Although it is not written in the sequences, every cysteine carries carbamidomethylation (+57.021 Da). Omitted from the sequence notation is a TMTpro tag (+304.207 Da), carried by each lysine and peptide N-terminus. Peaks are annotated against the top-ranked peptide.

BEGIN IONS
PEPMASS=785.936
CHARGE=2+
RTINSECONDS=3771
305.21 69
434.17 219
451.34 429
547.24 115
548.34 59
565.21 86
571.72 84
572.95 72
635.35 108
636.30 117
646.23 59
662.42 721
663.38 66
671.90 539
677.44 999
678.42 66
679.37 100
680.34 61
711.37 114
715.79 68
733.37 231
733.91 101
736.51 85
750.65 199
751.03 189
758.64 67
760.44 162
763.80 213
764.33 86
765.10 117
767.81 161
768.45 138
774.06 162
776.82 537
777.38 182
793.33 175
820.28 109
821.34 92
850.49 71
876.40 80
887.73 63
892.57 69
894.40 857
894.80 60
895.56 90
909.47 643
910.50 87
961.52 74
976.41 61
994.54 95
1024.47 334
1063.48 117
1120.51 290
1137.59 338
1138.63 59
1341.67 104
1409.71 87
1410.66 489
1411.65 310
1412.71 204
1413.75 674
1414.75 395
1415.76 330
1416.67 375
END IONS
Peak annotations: {"y1": 451.34, "y3": 677.44, "y5": 909.47, "y6": 1024.47, "y7": 1137.59, "b1": 434.17, "b2": 547.24, "b3": 662.42, "b4": 793.33, "b5": 894.40, "b7": 1120.51, "y4-H2O": 760.44, "y5-NH3": 892.57, "b5-H2O": 876.40, "parent-H2O 2+": 776.82, "b3 isotope": 663.38, "y3 isotope": 678.42, "y5 isotope": 910.50, "y7 isotope": 1138.63}
Peptide: ELDMTPEK (0.99)
Modified residues: only the fixed ones | Backbone bonds with an ion: 6 of 7 | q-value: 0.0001 | Species: Streptomyces formicae | Observed mass: 1569.857 Da | Order taken from the database: P6-E7

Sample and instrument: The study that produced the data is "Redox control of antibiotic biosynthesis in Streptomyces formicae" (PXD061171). Sampled organism(s): Streptomyces formicae. Conditions of this sample: material: whole-cell biomass; medium: SFM agar; time: 5 days growth. Proteins were subjected to digestion with trypsin. Fragmentation was carried out by CID, with Orbitrap Eclipse as the instrument. Expect fragment mass errors of up to 0.5 m/z.